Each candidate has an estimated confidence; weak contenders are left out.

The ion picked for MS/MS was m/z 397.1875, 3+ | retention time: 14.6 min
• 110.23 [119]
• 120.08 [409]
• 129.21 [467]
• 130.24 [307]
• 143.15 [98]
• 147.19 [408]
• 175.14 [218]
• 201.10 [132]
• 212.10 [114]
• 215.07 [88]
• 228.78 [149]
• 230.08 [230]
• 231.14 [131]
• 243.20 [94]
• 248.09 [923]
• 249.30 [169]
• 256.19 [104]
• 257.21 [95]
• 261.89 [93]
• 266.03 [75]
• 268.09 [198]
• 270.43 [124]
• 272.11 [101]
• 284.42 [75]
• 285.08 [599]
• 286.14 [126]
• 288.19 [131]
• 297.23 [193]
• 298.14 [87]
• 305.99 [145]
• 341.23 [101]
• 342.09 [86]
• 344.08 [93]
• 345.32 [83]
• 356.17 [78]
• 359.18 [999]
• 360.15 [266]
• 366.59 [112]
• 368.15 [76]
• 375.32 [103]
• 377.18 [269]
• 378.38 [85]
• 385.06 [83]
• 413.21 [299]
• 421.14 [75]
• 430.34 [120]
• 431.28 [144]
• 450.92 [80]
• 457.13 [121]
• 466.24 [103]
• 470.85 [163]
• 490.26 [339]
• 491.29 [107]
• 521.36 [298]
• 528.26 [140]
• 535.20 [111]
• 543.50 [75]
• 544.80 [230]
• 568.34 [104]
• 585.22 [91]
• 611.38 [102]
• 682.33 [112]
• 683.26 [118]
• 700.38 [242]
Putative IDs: {"FHQDGDLETK": "99%"}
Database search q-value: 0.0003
Peak identities: 120.08 = immonium F; 143.15 = b2(2+); 147.19 = y1; 248.09 = y2; 285.08 = b2; 359.18 = y3-18; 377.18 = y3; 413.21 = b3; 490.26 = y4; 491.29 = y4+i; 528.26 = b4; 585.22 = b5

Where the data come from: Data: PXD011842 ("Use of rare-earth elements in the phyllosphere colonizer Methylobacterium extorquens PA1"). Organism of origin: Methylorubrum extorquens PA1. Experimental condition: strain: PA1; material: bacterial cells. Digestion was done with trypsin. Fragmentation: HCD; instrument: Orbitrap Fusion. Fragment tolerance: 0.5 m/z.